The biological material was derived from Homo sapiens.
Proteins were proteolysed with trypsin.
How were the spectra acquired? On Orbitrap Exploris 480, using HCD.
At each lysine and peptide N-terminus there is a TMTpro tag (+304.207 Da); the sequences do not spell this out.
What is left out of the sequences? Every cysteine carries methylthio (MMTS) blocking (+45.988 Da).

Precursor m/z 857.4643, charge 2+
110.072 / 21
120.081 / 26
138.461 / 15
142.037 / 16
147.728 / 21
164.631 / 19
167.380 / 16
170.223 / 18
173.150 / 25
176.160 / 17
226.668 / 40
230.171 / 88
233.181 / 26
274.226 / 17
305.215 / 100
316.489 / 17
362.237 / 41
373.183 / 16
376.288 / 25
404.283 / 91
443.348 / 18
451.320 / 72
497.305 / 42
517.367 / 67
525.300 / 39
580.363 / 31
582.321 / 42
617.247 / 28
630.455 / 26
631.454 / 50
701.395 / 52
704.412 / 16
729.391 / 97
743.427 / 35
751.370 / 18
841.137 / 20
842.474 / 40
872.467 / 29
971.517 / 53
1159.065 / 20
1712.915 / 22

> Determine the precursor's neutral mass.
Take the m/z, subtract 1.00728, multiply what remains by 2, and you get 1712.914 Da.

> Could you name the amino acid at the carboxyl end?
Lysine, written K.

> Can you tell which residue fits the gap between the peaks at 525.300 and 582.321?
The spacing of 57.021 matches glycine (G), whose residue mass is 57.021.

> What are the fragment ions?
y_1 +K = 451.320, y_2 +E = 580.363, y_3 +Y = 743.427, y_4 +E = 872.467, b_1 +G = 362.237, b_2 +Y = 525.300, b_3 +G = 582.321, b_4 +F = 729.391, b_5 +I = 842.474, b_6 +E = 971.517, a_2 = 497.305, a_4 = 701.395, immonium F = 120.081, whole tag = 305.215

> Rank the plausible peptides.
GYGFIEYEK
Confidence: 0.99

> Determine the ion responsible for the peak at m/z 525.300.
At m/z 525.300 the ion is b_2, which denotes the first 2 residues (GY), charge 1+.

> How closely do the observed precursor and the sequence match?
Using the theoretical m/z of 857.4708, one obtains an error of -7.6 ppm.

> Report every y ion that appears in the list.
y1, y2, y3 and y4.

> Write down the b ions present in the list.
b1, b2, b3, b4, b5 and b6.